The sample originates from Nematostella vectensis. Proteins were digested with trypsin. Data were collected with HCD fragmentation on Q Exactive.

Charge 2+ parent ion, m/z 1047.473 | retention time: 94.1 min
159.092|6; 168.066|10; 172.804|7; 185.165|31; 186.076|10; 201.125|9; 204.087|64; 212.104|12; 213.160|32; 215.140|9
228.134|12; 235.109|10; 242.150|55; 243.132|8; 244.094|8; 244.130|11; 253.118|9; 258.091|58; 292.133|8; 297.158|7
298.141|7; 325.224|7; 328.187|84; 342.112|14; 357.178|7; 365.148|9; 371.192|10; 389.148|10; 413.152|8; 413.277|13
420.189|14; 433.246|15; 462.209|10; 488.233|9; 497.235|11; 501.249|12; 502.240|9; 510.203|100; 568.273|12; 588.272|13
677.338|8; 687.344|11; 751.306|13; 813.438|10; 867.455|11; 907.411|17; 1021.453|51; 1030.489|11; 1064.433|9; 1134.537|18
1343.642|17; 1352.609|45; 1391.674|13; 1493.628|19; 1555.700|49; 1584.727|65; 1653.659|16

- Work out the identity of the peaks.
  y2 at 253.118, y3 at 413.152, y4 at 510.203, y7 at 751.306, y8 at 907.411, y9 at 1021.453, y10 at 1134.537, y13 at 1493.628, y14 at 1653.659, b2 at 213.160, b3 at 328.187, b11 at 1343.642, b14 at 1584.727, y2-H2O at 235.109, a2 at 185.165, int EI-CO at 215.140, int IN at 228.134, int EI at 243.132, int PC(cam) at 258.091, int EIN at 357.178, int DLC(cam) at 389.148

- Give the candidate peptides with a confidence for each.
  VIDLC(cam)DDEINRGPSPC(cam)YA, 99%